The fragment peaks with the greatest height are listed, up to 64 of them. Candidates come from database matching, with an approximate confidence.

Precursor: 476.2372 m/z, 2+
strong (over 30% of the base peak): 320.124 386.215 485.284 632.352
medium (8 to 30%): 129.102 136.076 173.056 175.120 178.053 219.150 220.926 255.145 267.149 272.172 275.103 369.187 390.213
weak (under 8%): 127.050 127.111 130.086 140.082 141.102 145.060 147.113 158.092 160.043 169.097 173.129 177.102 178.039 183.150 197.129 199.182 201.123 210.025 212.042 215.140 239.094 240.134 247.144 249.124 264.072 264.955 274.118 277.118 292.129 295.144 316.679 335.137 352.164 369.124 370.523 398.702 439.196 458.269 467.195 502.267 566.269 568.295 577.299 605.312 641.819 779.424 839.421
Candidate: DGFFVNPR - almost certain
Mods: none; Monoisotopic mass: 950.4610 Da; Precursor mass error: -1.2 ppm; Share of listed intensity explained: 71%; Source protein: Large ribosomal subunit protein eL21 (rpl21, Q54X53); Residues the ladder does not order: D1-G2
Explained peaks: 175.120 y1 +R | 272.172 y2 +P | 386.215 y3 +N | 485.284 y4 +V | 632.352 y5 +F | 316.679 y5++ | 779.424 y6 +F | 390.213 y6++ | 173.056 b2 +DG | 320.124 b3 +F | 467.195 b4 +F | 158.092 y1-NH3 | 255.145 y2-NH3 | 369.187 y3-NH3 | 145.060 a2 | 292.129 a3 | 439.196 a4 | 219.150 int. FV-CO | 247.144 int. FV | 267.149 int. FF-CO | 295.144 int. FF | 352.164 int. GFF

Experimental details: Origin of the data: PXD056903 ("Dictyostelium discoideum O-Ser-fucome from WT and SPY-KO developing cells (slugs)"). Sample origin: Dictyostelium discoideum. Anti-FOS antibody bead immunoprecipitation from CHAPS lysate, elution with methylfucoside in urea, reduction, alkylation, LysC/trypsin digestion, C18 cleanup; nanoLC 75 min gradient, Q Exactive Plus, stepped HCD, top 20. Sample conditions: strain: AX3; genotype: wild type; treatment: immunoprecipitation with anti-O-Ser-fucose antibody; extract: anti-FOS immunoprecipitate. Protein cleavage by trypsin. Precursors were fragmented using HCD; instrument: Q Exactive Plus.